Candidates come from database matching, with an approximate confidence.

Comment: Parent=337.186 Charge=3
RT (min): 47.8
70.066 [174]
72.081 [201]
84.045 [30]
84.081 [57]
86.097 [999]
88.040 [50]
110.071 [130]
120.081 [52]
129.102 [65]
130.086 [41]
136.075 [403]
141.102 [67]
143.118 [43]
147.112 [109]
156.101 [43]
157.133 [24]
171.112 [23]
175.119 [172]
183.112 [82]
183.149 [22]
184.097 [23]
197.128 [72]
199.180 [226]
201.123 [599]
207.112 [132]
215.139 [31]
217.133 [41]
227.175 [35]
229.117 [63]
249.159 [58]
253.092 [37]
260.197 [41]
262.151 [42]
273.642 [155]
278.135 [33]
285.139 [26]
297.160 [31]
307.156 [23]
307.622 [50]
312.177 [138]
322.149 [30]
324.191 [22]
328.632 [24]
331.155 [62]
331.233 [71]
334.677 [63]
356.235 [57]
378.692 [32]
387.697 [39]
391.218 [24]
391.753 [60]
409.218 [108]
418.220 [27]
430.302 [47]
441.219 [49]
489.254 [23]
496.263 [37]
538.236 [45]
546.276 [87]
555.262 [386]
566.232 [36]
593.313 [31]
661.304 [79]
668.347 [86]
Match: VEILNEHR
Chance of being right: 50%
Runners-up: DLLINEHR - 40%
Different peptides fit this precursor.
Measured neutral mass: 1008.536 Da
Fragment annotation (first sequence): 72.081 imm V, 84.045 imm E-18, 86.097 imm L/I, 110.071 imm H, 175.119 y(1), 199.180 internal IL-28, 201.123 a(2), 227.175 internal IL, 229.117 b(2), 278.135 y(4)^2, 312.177 y(2), 324.191 b(3)-18, 334.677 y(5)^2, 391.218 y(6)^2, 418.220 b(7)^2, 441.219 y(3), 538.236 y(4)-17, 555.262 y(4), 668.347 y(5)

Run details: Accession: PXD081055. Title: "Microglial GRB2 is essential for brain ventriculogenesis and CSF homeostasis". Sample species: Mus musculus. Sample details: material: whole brain; genotype: wild type (Grb2 fl/fl control). The proteins had been digested by trypsin. Recorded with HCD fragmentation (instrument: Q Exactive Plus).